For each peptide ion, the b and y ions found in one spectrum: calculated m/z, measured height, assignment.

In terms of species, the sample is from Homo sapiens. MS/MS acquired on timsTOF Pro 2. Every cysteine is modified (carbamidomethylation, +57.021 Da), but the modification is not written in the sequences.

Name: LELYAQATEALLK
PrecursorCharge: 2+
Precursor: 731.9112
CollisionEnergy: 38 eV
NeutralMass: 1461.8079
moz: [243.13, 260.20, 356.22, 373.28, 444.32, 519.28, 573.36, 590.32, 674.41, 745.45, 873.50, 944.54, 1107.60, 1220.69, 1349.73]
y: [97, 17, 74, 45, 22, 17, 72, 52, 41, 100, 19, 19, 17, 40, 34]
ion: ["b2", "y2", "b3", "y3", "y4", "b4", "y5", "b5", "y6", "y7", "y8", "y9", "y10", "y11", "y12"]

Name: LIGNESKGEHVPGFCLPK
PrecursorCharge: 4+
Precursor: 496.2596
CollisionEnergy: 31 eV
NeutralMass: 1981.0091
moz: [244.17, 398.24, 409.72, 517.28, 721.37, 818.42, 878.43, 917.49]
y: [78, 43, 85, 39, 100, 87, 96, 89]
ion: ["y2", "b4", "y7 2+", "y4", "y6", "y7", "y16 2+", "y8"]

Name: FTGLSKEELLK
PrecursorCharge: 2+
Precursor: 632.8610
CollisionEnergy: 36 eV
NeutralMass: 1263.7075
moz: [373.28, 502.32, 506.26, 631.37, 634.36, 759.46, 846.49, 892.44, 959.58, 1005.53, 1016.60, 1117.65, 1118.61]
y: [62, 41, 29, 23, 60, 11, 100, 24, 10, 30, 10, 44, 22]
ion: ["y3", "y4", "b5", "y5", "b6", "y6", "y7", "b8", "y8", "b9", "y9", "y10", "b10"]

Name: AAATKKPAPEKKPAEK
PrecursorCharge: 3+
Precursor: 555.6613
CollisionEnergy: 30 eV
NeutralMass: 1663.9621
moz: [276.16, 315.17, 463.77, 547.81, 611.86, 700.44, 761.95, 829.48, 1094.62]
y: [17, 40, 100, 95, 83, 47, 58, 68, 42]
ion: ["y2", "b4", "y8 2+", "y10 2+", "y11 2+", "y6", "y14 2+", "y7", "y10"]